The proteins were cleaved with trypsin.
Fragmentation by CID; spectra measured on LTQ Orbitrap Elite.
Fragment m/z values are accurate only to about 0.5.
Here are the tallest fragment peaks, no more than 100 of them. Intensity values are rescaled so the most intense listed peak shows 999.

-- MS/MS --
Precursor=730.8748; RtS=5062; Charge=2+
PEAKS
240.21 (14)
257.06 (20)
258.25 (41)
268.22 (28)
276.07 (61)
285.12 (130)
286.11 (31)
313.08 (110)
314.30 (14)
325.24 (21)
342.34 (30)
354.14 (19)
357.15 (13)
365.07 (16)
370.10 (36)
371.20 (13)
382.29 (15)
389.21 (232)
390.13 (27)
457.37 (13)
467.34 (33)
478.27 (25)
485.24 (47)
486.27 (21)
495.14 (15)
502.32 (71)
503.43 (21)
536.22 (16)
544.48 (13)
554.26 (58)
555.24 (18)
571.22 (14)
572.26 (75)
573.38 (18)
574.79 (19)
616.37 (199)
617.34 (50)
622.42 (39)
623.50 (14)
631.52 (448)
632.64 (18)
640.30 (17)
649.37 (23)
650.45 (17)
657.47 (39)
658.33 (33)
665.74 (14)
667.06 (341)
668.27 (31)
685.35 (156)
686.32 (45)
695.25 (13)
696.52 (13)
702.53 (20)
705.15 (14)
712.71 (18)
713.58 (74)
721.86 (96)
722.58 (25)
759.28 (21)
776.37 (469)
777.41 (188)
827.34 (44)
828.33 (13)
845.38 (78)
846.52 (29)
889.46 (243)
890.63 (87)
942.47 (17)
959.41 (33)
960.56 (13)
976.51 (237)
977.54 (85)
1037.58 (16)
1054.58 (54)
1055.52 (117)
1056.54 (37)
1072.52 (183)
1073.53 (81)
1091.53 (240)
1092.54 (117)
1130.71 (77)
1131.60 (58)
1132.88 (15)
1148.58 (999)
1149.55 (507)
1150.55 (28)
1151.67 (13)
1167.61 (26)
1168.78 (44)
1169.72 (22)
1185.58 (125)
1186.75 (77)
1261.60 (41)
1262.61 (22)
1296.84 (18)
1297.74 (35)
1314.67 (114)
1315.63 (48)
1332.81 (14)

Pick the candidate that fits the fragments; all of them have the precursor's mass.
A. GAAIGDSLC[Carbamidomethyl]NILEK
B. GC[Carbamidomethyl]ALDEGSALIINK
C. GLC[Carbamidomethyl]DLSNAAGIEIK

GAAIGDSLC[Carbamidomethyl]NILEK, labeled A.

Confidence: almost certain
What each peak is: 276.07 -> y2, 285.12 -> a4, 313.08 -> b4, 342.34 -> a5, 370.10 -> b5, 389.21 -> y3, 390.13 -> y3 M+1, 467.34 -> b6-H2O, 485.24 -> b6, 486.27 -> b6 M+1, 502.32 -> y4, 503.43 -> y4 M+1, 554.26 -> b7-H2O, 555.24 -> b7-H2O M+1, 572.26 -> b7, 573.38 -> b7 M+1, 616.37 -> y5, 617.34 -> y5 M+1, 631.52 -> y11++, 667.06 -> y12++, 685.35 -> b8, 686.32 -> b8 M+1, 702.53 -> y13++, 721.86 -> precursor-H2O++, 759.28 -> y6-NH3, 776.37 -> y6, 777.41 -> y6 M+1, 827.34 -> b9-H2O, 828.33 -> b9-H2O M+1, 845.38 -> b9, 846.52 -> b9 M+1, 889.46 -> y7, 890.63 -> y7 M+1, 959.41 -> b10, 960.56 -> b10 M+1, 976.51 -> y8, 977.54 -> y8 M+1, 1054.58 -> b11-H2O, 1055.52 -> b11-NH3, 1056.54 -> b11-NH3 M+1, 1072.52 -> b11, 1091.53 -> y9, 1092.54 -> y9 M+1, 1148.58 -> y10, 1149.55 -> y10 M+1, 1167.61 -> b12-H2O, 1185.58 -> b12, 1186.75 -> b12 M+1, 1261.60 -> y11, 1262.61 -> y11 M+1, 1297.74 -> b13-NH3, 1314.67 -> b13